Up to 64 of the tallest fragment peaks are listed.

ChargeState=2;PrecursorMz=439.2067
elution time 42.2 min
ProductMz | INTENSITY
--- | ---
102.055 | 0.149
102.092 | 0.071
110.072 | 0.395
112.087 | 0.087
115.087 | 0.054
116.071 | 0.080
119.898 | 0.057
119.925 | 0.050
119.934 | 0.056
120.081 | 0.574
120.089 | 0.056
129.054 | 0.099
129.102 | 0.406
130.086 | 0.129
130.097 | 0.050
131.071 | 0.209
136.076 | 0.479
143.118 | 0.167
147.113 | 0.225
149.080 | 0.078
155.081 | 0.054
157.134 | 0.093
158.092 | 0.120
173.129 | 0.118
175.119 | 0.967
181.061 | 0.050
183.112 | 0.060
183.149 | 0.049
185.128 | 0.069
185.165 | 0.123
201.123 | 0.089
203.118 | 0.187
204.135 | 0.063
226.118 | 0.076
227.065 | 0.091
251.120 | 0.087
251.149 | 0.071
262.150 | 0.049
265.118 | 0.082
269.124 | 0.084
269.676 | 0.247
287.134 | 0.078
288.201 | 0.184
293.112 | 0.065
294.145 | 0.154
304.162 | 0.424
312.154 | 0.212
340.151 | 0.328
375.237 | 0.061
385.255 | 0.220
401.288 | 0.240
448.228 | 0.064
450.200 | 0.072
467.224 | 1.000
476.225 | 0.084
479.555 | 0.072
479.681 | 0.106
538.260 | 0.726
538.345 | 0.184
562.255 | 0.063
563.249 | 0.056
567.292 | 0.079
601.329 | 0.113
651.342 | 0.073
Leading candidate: (-17.03)-QDLAYER
P(correct): 99%
Next best: none in contention
Precursor mass error: +1.3 ppm
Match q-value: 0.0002
Stretches of unproven order: Q1-D2
Assigned peaks: 102.055 [imm. E], 112.087 [imm. R-NH3], 136.076 [imm. Y], 157.134 [int(LA-CO)], 158.092 [y1-NH3], 175.119 [y1], 185.128 [int(LA)], 227.065 [b2], 265.118 [int(YE-CO)], 287.134 [y2-NH3], 293.112 [int(YE)], 304.162 [y2], 312.154 [a3], 340.151 [b3], 450.200 [y3-NH3], 467.224 [y3], 538.260 [y4], 651.342 [y5]

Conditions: Taxon: Homo sapiens. The sample: extract: RIME chromatin immunoprecipitation. Digest: trypsin. Run on Q Exactive, fragmented with HCD.